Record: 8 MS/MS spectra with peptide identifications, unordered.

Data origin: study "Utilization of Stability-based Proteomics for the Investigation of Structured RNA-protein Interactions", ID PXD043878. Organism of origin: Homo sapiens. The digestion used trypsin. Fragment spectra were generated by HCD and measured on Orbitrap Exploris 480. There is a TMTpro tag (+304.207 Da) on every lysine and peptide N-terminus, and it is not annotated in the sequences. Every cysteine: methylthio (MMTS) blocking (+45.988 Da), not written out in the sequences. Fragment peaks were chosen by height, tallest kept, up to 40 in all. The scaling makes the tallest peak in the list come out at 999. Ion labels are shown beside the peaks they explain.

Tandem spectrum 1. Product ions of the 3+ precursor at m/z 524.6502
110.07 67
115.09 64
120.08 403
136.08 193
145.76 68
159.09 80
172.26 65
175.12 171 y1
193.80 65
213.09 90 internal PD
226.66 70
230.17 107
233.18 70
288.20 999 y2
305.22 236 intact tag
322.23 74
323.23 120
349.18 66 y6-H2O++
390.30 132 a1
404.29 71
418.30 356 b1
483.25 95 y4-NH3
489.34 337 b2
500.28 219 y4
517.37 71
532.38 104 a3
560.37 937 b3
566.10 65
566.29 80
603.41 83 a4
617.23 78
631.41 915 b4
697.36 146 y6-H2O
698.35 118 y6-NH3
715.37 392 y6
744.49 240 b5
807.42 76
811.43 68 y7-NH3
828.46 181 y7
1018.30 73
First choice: IAAAILNTPDLR [99%]
Cleavages seen: 9 of 11
Species: Homo sapiens

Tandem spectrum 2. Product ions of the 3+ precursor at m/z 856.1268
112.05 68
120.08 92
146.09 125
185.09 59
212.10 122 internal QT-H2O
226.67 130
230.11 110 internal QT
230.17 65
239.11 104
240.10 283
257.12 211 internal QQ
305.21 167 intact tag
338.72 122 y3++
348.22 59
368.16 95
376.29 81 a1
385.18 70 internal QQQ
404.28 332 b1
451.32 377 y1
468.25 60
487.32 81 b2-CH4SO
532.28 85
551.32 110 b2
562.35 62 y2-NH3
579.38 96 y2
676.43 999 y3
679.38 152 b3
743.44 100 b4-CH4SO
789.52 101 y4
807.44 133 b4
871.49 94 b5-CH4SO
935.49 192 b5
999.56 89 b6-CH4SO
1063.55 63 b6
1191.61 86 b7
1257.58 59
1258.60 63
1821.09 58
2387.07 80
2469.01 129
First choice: VM[+15.9949]QQQQQTTQQQLPQK [99%]
Cleavages seen: 11 of 15
Species: Homo sapiens

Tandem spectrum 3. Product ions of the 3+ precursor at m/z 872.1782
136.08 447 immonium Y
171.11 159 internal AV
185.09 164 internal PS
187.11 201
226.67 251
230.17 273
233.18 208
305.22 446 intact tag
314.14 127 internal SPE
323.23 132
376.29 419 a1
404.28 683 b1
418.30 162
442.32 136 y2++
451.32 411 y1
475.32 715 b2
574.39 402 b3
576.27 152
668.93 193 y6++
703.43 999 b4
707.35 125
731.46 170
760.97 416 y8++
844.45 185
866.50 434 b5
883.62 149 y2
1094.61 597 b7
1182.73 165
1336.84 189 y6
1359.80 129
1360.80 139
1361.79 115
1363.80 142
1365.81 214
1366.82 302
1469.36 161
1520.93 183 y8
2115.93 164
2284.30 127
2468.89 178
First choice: VAVEYLDPSPEVQKK [99%]
Cleavages seen: 9 of 14
Species: Homo sapiens

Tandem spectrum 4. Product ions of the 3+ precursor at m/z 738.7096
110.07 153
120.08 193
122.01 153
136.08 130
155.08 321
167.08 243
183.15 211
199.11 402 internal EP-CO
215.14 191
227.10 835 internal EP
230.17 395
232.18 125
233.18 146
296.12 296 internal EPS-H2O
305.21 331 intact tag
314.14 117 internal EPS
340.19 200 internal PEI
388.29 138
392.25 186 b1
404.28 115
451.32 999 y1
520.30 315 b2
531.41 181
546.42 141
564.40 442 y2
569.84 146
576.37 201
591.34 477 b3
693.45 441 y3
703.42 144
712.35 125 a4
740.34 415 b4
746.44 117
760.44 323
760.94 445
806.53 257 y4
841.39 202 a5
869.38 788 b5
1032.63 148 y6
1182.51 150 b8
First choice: SQACEPSEPEIEIK [99%]
Cleavages seen: 10 of 13
Species: Homo sapiens

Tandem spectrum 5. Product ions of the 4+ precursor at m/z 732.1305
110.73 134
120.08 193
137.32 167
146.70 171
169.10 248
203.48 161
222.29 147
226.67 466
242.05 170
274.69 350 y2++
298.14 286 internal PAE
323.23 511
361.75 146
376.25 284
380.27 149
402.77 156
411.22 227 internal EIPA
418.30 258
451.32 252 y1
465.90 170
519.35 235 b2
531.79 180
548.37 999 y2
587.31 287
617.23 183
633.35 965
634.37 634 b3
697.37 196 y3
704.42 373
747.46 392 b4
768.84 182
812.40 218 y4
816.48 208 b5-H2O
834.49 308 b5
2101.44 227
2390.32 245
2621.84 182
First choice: TLDLSNNQLSEIPAELADCPK [90%]
Cleavages seen: 8 of 20
Species: Homo sapiens

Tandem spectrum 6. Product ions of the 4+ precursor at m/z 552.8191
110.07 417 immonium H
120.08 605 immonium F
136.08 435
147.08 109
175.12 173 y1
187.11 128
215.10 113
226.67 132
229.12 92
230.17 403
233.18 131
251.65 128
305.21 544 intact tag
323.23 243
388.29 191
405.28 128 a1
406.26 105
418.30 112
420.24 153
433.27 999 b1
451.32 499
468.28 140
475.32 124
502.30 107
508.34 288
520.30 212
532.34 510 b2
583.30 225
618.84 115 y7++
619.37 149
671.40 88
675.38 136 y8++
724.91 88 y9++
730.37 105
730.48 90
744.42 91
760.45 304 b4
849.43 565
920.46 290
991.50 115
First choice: QVIDVLETDKHFR [99%]
Cleavages seen: 6 of 12
Species: Homo sapiens

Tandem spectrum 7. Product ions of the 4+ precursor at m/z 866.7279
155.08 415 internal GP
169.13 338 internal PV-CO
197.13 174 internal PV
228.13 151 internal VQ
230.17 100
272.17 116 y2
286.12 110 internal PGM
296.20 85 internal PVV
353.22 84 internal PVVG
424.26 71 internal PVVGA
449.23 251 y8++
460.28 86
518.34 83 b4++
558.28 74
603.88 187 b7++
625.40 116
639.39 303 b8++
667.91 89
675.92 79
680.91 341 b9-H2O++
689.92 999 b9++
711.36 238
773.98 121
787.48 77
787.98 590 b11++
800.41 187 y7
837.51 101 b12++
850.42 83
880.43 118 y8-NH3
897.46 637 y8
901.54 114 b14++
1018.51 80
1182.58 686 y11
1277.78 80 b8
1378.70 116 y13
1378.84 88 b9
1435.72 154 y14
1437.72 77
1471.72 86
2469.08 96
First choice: KAVQGGGATPVVGAVQGPVPGMPPMTQAPR [90%]
Cleavages seen: 13 of 29
Species: Homo sapiens

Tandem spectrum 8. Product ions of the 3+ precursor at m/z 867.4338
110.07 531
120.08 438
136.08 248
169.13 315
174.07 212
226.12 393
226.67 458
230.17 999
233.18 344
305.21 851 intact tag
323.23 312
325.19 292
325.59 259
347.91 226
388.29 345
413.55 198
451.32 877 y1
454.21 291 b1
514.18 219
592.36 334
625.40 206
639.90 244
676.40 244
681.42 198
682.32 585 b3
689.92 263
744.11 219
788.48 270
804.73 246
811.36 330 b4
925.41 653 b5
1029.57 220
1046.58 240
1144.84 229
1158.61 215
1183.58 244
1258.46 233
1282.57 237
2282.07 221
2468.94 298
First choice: CLDENLEDASQCKK [90%]
Cleavages seen: 5 of 13
Species: Homo sapiens